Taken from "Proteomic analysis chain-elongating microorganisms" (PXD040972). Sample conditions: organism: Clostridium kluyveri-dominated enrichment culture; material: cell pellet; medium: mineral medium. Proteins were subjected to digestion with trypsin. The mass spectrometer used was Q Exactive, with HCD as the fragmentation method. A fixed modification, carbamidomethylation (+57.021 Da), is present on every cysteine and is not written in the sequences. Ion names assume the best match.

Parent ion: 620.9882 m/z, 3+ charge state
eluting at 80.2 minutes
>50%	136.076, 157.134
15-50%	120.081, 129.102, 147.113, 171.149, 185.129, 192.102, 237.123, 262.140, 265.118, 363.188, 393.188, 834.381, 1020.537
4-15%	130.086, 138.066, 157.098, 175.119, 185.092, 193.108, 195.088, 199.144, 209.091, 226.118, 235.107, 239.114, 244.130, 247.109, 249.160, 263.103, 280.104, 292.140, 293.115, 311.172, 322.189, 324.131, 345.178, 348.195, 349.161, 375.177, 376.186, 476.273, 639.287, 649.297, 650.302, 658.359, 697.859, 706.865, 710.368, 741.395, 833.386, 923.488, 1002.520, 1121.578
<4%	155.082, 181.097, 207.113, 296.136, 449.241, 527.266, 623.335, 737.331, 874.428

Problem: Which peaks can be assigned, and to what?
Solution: y1 = 147.113 | y2 = 262.140 | y3 = 363.188 | y4 = 476.273 | y5 = 623.335 | y6 = 710.368 | y9 = 923.488 | y10 = 1020.537 | y11 = 1121.578 | y14^2 = 706.865 | b2 = 185.129 | b3 = 348.195 | b4 = 449.241 | y1-18 = 129.102 | y1-17 = 130.086 | y2-18 = 244.130 | y3-18 = 345.178 | y10-18 = 1002.520 | y14-18^2 = 697.859 | a2 = 157.134 | int(PG) = 155.082 | int(GV) = 157.098 | int(GH) = 195.088 | int(SF-28) = 207.113 | int(SF) = 235.107 | int(YT-28) = 237.123 | int(HT) = 239.114 | int(YT-18) = 247.109 | int(YT) = 265.118 | int(PGH) = 292.140 | int(GHT) = 296.136 | int(PGGV) = 311.172 | int(TPGH) = 393.188 | immonium F = 120.081 | immonium Y = 136.076

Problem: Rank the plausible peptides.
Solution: AIYTPGHTPGGVSFLTDK
ID confidence: almost certain, 99%
Could also be: none found

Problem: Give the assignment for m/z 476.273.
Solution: That's y4 at m/z 476.273, in other words the last 4 residues (LTDK), charge 1+.